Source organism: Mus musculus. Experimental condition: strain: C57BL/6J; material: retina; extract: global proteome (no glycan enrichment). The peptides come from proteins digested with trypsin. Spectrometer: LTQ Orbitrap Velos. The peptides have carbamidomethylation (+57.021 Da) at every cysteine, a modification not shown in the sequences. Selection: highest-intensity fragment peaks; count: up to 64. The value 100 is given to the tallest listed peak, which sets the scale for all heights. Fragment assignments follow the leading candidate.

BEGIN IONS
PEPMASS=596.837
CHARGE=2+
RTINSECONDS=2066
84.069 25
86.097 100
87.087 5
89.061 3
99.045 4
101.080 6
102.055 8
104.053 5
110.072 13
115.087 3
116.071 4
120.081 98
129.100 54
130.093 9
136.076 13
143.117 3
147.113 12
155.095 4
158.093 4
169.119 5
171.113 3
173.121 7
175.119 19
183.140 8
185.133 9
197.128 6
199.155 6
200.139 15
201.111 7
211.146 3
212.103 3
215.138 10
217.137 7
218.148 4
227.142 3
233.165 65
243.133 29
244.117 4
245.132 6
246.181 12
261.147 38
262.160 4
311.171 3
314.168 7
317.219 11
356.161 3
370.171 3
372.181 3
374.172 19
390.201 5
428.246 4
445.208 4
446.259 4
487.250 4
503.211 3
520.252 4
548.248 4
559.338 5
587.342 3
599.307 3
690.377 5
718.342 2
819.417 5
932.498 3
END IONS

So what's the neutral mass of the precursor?
1191.659 Da, which is the difference m/z − 1.00728 multiplied by 2.

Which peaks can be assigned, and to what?
y2: 246.18
y3: 317.22
y4: 446.26
y5: 559.34
y6: 690.38
y7: 819.42
y8: 932.50
y4-18: 428.25
a2: 233.17
int. LE-28: 215.14
int. LE: 243.13
int. LEA: 314.17
int. LEM-18: 356.16
int. LEM: 374.17
int. MLEA: 445.21
int. LEML: 487.25
int. EMLE: 503.21
L/I immonium: 86.10
M immonium: 104.05
F immonium: 120.08

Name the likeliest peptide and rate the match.
LFLEMLEAKV
Probability: 99%

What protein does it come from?
Steroid hormone receptor ERR2 (Esrrb, Q61539), residues 424 to 433; number of other genes with the same peptide: 1.

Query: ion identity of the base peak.
m/z 86.097 is due to L/I immonium, that is, the immonium ion of leucine or isoleucine.

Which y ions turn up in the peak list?
y2, y3, y4, y5, y6, y7 and y8.

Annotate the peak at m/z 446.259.
The ion observed at m/z 446.259 is y4. It represents the last 4 residues (EAKV), charge 1+.